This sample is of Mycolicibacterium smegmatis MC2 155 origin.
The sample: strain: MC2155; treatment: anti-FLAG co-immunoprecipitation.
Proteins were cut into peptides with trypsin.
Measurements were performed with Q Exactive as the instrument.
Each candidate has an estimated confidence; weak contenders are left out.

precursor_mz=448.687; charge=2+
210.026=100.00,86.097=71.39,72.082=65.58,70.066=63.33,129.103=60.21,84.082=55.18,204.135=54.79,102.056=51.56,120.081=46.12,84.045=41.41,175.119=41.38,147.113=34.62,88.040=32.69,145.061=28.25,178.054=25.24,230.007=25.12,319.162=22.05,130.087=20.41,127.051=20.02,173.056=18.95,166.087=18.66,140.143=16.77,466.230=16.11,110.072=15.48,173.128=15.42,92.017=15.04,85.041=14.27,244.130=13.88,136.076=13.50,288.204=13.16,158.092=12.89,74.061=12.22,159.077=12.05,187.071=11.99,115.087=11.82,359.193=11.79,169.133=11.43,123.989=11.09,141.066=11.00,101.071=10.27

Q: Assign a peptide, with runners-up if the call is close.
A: DGEEFDGK
Est. probability: 0.99
Could also be: -

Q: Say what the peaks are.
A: y1 +K at 147.113, y2 +G at 204.135, y3 +D at 319.162, y4 +F at 466.230, b2 +DG at 173.056, y1-H2O at 129.103, y1-NH3 at 130.087, a1 at 88.040, a2 at 145.061, immonium E-H2O at 84.045, immonium K-NH3 at 84.082, immonium E at 102.056, immonium F at 120.081

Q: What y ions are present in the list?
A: y1, y2, y3 and y4.

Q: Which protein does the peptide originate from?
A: Fatty-acid-CoA ligase FadD6 (fadD6, I7GER0), residues 505 to 512.

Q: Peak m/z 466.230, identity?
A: What appears at m/z 466.230 is y4, namely the last 4 residues (FDGK), charge 1+.